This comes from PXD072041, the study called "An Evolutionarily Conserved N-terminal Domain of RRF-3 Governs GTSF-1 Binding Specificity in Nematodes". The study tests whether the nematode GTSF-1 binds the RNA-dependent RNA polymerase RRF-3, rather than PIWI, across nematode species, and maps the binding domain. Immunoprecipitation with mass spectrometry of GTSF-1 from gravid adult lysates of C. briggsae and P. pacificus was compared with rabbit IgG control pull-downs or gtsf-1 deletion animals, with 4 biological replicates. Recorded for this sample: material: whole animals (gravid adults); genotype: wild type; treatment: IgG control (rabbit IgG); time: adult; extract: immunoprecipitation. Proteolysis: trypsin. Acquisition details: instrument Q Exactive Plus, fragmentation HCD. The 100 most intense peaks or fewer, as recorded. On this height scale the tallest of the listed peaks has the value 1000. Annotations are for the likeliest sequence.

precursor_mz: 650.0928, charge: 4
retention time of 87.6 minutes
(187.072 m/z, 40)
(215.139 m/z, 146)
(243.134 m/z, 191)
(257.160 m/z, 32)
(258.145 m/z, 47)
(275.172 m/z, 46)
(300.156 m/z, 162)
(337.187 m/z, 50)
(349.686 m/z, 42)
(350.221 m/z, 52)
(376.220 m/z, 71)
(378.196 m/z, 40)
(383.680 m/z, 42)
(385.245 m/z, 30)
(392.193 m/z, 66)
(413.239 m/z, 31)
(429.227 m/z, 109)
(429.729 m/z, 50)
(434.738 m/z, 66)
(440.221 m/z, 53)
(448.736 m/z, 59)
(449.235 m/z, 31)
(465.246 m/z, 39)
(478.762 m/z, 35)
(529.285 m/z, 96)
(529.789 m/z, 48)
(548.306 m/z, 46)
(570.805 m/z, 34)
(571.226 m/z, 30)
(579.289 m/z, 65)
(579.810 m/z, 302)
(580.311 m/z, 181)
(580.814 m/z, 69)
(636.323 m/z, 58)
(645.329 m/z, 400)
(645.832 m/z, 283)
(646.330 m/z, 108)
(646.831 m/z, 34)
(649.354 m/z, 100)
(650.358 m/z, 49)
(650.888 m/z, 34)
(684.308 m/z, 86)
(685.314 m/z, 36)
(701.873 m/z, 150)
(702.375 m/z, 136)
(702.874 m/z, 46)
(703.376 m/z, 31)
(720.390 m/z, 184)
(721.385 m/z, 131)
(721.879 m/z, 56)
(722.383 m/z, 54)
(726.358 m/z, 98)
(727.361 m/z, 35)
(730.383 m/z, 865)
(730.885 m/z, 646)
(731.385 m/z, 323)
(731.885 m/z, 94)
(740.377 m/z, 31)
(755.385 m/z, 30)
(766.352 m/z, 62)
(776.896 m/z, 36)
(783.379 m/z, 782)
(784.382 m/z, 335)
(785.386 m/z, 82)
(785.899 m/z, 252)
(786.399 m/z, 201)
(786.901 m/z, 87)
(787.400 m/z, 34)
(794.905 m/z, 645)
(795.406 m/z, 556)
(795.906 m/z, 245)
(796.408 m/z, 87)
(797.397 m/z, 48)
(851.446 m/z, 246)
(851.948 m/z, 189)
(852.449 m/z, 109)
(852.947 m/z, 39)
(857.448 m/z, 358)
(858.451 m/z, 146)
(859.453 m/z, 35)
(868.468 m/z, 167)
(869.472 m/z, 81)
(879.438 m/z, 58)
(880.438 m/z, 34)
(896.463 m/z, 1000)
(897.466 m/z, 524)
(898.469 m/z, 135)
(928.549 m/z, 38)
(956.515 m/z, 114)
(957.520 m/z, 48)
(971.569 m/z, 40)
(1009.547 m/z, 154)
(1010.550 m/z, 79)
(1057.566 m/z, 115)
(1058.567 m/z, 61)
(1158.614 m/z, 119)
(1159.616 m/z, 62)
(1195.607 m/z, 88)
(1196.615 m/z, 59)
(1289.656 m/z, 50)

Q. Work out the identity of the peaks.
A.
275.172: y2 +QK
376.220: y3 +T
548.306: y5 +TA
720.390: y7 +AT
857.448: y8 +H
429.227: y8^2+
956.515: y9 +V
478.762: y9^2+
1057.566: y10 +T
529.285: y10^2+
1158.614: y11 +T
579.810: y11^2+
1289.656: y12 +M
645.329: y12^2+
701.873: y13^2+ +L
730.383: y14^2+ +G
794.905: y15^2+ +E
851.446: y16^2+ +I
350.221: b3 +VIH
465.246: b4 +D
579.289: b5 +N
726.358: b6 +F
783.379: b7 +G
392.193: b7^2+
896.463: b8 +I
448.736: b8^2+
1009.547: b9 +I
1195.607: b11 +EG
257.160: y2-H2O
258.145: y2-NH3
570.805: y11-H2O^2+
636.323: y12-H2O^2+
785.899: y15-H2O^2+
766.352: b7-NH3
383.680: b7-NH3^2+
879.438: b8-NH3
440.221: b8-NH3^2+
755.385: a7
868.468: a8
187.072: internal-EG
215.139: internal-IE-CO
243.134: internal-IE
300.156: internal-IEG
413.239: internal-GIIE
429.729: y8^2+ 13C
449.235: b8^2+ 13C
529.789: y10^2+ 13C
580.311: y11^2+ 13C
580.814: y11^2+ 13C2
645.832: y12^2+ 13C
646.330: y12^2+ 13C2
646.831: y12^2+ 13C3
702.375: y13^2+ 13C
702.874: y13^2+ 13C2
703.376: y13^2+ 13C3
727.361: b6 13C
730.885: y14^2+ 13C
731.385: y14^2+ 13C2
731.885: y14^2+ 13C3
784.382: b7 13C
785.386: b7 13C2
786.399: y15-H2O^2+ 13C
786.901: y15-H2O^2+ 13C2
787.400: y15-H2O^2+ 13C3
795.406: y15^2+ 13C
795.906: y15^2+ 13C2
796.408: y15^2+ 13C3
851.948: y16^2+ 13C
852.449: y16^2+ 13C2
852.947: y16^2+ 13C3
858.451: y8 13C
859.453: y8 13C2
869.472: a8 13C
880.438: b8-NH3 13C
897.466: b8 13C
898.469: b8 13C2
957.520: y9 13C
1010.550: b9 13C
1058.567: y10 13C
1159.616: y11 13C
1196.615: b11 13C

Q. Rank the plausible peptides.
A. VIHDNFGIIEGLMTTVHATTATQK (0.99)

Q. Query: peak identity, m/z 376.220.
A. At m/z 376.220: y3, corresponding to the last 3 residues (TQK), charge 1+.